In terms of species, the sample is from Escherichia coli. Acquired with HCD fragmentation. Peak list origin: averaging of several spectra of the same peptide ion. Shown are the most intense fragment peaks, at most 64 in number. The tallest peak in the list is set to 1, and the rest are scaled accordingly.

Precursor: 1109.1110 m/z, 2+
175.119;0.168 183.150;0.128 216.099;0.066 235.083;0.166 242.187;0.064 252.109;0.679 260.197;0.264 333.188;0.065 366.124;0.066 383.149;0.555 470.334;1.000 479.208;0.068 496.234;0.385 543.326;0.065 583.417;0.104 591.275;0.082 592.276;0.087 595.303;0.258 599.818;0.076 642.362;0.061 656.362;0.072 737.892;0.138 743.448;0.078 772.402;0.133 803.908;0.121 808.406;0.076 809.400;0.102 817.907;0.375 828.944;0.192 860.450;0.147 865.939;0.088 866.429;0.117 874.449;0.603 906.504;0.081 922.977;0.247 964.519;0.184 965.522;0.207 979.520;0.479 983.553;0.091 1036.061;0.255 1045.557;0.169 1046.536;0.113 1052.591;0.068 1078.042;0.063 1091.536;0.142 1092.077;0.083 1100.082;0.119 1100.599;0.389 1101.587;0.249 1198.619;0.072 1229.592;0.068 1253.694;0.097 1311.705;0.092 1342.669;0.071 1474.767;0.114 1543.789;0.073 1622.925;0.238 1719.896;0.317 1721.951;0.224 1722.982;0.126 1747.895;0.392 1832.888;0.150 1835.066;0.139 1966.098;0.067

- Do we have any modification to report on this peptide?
  Yes. To be listed: carbamidomethylation on C14.

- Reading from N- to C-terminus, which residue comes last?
  K, that is, lysine.

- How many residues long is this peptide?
  19 residues.

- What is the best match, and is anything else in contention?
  {"NHMLVGGVRPHLYC(+57.02)LPILK": "secure, 99%"}

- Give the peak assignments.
  470.334: y4, 252.109: b2, 874.449: b15^2, 383.149: b3, 979.520: b17^2, 1747.895: b15, 1100.599: precursor-NH3^2, 496.234: b4, 817.907: b14^2, 1719.896: a15, 260.197: y2, 595.303: b5, 1036.061: b18^2, 922.977: b16^2, 1622.925: y14, 1721.951: y15, 965.522: b9 iso1, 964.519: b9, 235.083: b2-NH3, 1835.066: y16, 737.892: b13^2, 1722.982: y15 iso1, 1100.082: precursor-H2O^2, 866.429: b15-NH3^2 iso1, 1474.767: b13, 583.417: y5, 809.400: b14-NH3^2, 1253.694: y10, 1311.705: b12, 983.553: y17^2, 865.939: b15-NH3^2, 906.504: y7, 743.448: y6, 599.818: b11^2, 808.406: b8, 1198.619: b11, 656.362: b12^2, 479.208: b4-NH3, 1966.098: y17, 366.124: b3-NH3, 242.187: y2-H2O

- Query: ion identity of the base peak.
  mz=470.334; ion=y4; description=the last 4 residues (PILK), charge 1+

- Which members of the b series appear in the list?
  b2, b3, b4, b5, b8, b9, b11, b12, b13, b14, b15, b16, b17 and b18.

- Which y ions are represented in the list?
  y2, y4, y5, y6, y7, y10, y14, y15, y16 and y17.

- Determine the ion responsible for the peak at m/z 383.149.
  At m/z 383.149: b3, corresponding to the first 3 residues (NHM), charge 1+.